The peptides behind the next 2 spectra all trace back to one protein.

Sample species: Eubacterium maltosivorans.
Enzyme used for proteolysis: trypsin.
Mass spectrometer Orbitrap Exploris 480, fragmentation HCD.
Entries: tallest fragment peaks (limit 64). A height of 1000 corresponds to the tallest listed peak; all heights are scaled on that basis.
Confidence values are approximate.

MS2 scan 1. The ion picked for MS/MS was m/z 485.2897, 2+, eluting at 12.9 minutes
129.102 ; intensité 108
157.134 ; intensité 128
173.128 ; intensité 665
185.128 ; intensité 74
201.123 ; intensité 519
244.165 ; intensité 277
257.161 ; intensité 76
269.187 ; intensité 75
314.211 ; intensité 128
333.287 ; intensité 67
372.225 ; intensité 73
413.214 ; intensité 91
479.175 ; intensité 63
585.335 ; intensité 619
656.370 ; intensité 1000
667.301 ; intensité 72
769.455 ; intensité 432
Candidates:
* SLIAGGVQPK (99%)
Peak annotations: 129.10 y1-18, 157.13 internal IA-28, 173.13 a2, 185.13 internal IA, 201.12 b2, 244.17 y2, 314.21 b3, 372.23 y3, 585.34 y6, 656.37 y7, 769.46 y8

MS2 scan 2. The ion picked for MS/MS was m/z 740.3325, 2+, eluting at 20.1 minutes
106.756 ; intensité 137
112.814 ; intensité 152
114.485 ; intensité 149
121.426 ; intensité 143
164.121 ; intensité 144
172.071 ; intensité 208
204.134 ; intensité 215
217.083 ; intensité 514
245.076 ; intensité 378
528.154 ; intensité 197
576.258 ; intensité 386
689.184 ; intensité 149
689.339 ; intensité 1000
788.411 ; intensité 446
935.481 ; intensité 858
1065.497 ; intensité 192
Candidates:
* DENGEFVLNEEGK (99%)
Peak annotations: 172.07 internal NG, 204.13 y2, 217.08 a2, 245.08 b2, 528.15 b5-17, 576.26 y5, 689.34 y6, 788.41 y7, 935.48 y8

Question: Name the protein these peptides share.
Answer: Bifunctional protein FolD (folD, A0A4P9CB19).

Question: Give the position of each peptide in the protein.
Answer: SLIAGGVQPK (25-34), DENGEFVLNEEGK (237-249).

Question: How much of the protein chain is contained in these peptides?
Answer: 23 of 300 amino acid residues (8%).